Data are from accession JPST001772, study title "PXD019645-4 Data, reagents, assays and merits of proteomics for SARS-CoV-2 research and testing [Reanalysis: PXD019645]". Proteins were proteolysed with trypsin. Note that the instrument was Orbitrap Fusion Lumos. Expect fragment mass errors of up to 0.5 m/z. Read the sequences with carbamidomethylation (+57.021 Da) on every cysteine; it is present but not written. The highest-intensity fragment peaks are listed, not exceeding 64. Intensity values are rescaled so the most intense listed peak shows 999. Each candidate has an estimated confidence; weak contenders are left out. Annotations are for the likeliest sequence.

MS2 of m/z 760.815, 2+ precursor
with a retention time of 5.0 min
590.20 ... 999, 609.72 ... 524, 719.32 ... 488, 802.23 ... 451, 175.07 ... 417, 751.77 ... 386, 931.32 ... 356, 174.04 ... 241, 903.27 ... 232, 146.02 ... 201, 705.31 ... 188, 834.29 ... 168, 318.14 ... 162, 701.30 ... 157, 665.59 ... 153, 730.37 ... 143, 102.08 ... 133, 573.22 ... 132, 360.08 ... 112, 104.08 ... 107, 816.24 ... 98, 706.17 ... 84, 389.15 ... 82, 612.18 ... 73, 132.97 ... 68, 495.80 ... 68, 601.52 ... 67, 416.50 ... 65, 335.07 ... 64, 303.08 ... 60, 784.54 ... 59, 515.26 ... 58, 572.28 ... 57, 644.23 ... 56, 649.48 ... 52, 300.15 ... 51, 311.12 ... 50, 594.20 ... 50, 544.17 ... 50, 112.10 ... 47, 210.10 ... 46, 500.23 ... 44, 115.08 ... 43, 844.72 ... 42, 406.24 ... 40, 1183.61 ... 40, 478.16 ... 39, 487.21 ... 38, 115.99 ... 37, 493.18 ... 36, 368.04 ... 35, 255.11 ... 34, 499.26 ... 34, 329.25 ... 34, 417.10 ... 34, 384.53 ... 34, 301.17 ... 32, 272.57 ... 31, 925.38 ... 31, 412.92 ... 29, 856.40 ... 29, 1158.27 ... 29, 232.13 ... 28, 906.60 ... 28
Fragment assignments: 175.07 y(1) | 335.07 y(2) | 406.24 y(3) | 493.18 y(4) | 590.20 y(5) | 719.32 y(6) | 834.29 y(7) | 495.80 y(8)^2 | 609.72 y(12)^2 | 174.04 b(1) | 303.08 b(2) | 360.08 b(3) | 417.10 b(4) | 802.23 b(8) | 931.32 b(9) | 318.14 y(2)-17 | 573.22 y(5)-17 | 701.30 y(6)-18 | 816.24 y(7)-18 | 146.02 a(1) | 903.27 a(9) | 389.15 a(4) or y(3)-17 | 751.77 p-18^2 | 104.08 M immonium
Possible sequences:
#1 (+42.01)-MEGGGGRDEPSACR [very high]
Mods: acetylation on the N-terminus; Monoisotopic mass: 1519.6144 Da; Intensity explained: 71%; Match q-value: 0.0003; Precursor neutral mass: 1519.615 Da